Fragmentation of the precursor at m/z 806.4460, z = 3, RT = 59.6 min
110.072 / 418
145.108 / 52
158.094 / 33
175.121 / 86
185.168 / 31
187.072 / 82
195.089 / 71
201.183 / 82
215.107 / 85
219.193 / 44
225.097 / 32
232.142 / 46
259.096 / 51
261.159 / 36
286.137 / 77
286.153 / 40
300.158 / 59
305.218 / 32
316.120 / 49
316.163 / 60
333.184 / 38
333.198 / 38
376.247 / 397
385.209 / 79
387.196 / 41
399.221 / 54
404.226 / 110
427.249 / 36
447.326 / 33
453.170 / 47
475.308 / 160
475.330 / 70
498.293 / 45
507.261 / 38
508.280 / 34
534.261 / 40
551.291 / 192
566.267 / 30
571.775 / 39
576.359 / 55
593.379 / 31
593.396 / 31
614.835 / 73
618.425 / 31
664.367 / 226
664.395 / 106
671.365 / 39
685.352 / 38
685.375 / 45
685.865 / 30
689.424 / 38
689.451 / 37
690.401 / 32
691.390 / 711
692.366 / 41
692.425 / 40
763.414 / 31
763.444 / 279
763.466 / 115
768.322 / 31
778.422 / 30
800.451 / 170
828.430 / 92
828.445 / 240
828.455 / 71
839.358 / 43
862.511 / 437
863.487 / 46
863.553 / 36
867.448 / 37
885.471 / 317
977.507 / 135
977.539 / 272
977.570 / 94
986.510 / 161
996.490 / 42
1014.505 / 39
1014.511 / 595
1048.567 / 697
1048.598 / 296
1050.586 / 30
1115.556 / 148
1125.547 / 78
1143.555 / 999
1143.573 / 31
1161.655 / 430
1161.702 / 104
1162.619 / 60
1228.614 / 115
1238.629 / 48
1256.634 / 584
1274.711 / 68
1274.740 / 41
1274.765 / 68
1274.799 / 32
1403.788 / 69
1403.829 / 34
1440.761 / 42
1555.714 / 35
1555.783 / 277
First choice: (+304.21)-AVTDHGEELIADVVLFATGR
Assignment confidence: 99%
Next best: n/a
Modifications: an iTRAQ 8-plex tag on the N-terminus | Mass error: +10.6 ppm | Share of listed intensity explained: 71% | Backbone bonds with an ion: 18 of 19 | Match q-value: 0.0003 | Source protein: Glutathione reductase (Ahy_B09g094549, A0A444XBH6) | Location: 277-296 | Precursor neutral mass: 2416.316 Da | Order not shown by the fragments: V2-T3
Fragment annotation:
mz,ion
175.121,y(1)
232.142,y(2)
333.184,y(3)
404.226,y(4)
551.291,y(5)
664.367,y(6)
763.444,y(7)
862.511,y(8)
977.539,y(9)
1048.567,y(10)
1161.655,y(11)
1274.740,y(12)
1403.788,y(13)
376.247,b(1)
576.359,b(3)
691.390,b(4)
828.455,b(5)
885.471,b(6)
1014.511,b(7)
1143.555,b(8)
1256.634,b(9)
685.375,b(10)^2
1440.761,b(11)
1555.783,b(12)
158.094,y(1)-NH3
316.163,y(3)-NH3
387.196,y(4)-NH3
534.261,y(5)-NH3
867.448,b(6)-H2O
996.490,b(7)-H2O
1125.547,b(8)-H2O
1238.629,b(9)-H2O
447.326,a(2)
800.451,a(5)
1115.556,a(8)
187.072,GE internal
195.089,HG internal
261.159,LF internal
286.137,ADV internal
385.209,ADVV internal
399.221,IADV internal
453.170,HGEE internal
110.072,imm(H)

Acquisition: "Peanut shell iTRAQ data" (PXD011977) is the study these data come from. Sample source (organism): Arachis hypogaea. The peptides result from digestion with trypsin. The peptides were measured on TripleTOF 5600.